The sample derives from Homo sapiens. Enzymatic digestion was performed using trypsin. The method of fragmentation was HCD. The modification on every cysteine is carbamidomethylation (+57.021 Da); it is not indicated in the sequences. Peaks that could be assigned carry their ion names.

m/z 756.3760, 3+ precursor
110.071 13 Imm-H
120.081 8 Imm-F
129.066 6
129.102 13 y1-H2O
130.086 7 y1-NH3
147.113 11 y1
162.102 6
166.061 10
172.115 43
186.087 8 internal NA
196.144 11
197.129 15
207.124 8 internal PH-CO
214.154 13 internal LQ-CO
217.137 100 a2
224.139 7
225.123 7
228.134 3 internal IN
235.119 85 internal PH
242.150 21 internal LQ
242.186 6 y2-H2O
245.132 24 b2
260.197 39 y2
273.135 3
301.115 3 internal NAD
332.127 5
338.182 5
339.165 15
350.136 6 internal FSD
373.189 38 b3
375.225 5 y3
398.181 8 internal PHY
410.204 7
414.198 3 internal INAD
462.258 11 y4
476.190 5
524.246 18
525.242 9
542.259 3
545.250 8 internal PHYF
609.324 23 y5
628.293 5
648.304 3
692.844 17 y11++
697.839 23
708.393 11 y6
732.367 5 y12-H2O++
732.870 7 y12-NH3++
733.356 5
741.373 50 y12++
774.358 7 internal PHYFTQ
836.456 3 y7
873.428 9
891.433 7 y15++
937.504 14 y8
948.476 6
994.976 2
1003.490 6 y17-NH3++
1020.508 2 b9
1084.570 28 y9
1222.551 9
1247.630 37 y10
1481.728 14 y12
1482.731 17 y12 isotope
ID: MLQINADPHYFTQVFSDLK
P(correct): 99%
Other possibilities: -
Elemental formula: C104H155N25O30S | Mass error: -1.4 ppm | Bonds covered: 15 of 18 | Protein match: Cyclin-dependent kinase 5 activator 1 (CDK5R1, Q15078) | Location: 272-290 | Protein's organism: Homo sapiens | Order not fixed by the main ion series: M1-L2, N5-D7